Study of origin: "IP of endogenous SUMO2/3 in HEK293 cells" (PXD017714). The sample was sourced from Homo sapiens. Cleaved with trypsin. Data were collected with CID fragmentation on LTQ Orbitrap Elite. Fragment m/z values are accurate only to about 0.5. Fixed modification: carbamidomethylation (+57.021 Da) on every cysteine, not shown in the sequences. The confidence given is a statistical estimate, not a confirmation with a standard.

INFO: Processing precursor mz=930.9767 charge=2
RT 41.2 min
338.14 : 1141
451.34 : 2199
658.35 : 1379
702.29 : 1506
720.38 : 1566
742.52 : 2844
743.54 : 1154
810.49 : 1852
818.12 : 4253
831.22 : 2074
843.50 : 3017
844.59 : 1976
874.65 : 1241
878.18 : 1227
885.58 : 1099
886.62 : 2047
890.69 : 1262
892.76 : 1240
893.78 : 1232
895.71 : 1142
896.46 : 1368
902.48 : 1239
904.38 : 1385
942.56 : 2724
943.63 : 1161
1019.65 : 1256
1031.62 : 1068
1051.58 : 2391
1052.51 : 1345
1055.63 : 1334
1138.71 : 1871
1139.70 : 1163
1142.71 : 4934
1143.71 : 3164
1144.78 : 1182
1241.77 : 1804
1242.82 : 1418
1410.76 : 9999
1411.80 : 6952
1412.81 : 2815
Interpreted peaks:
y_10: 1051.58
y_13 +PFD: 1410.76
y_15^2 +HL: 831.22
y_16^2 +S: 874.65
b_3 +ISH: 338.14
b_4 +L: 451.34
b_7 +PFD: 810.49
b_10 +GTS: 1055.63
b_12^2 +LF: 658.35
y_10 M+1: 1052.51
y_13 M+1: 1411.80
Peptide: ISHLPFDGTSLFGQDVK
How sure: 0.99
Modified residues: none
Chemical formula: C85H129N21O26
Theoretical neutral mass: 1859.9418 Da
Mass error: -1.6 ppm
Matched intensity: 37%
Bonds covered: 7 of 16
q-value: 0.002
Organism: Homo sapiens
Order taken from the database: P5-D7, G8-S10, L11-F12, G13-K17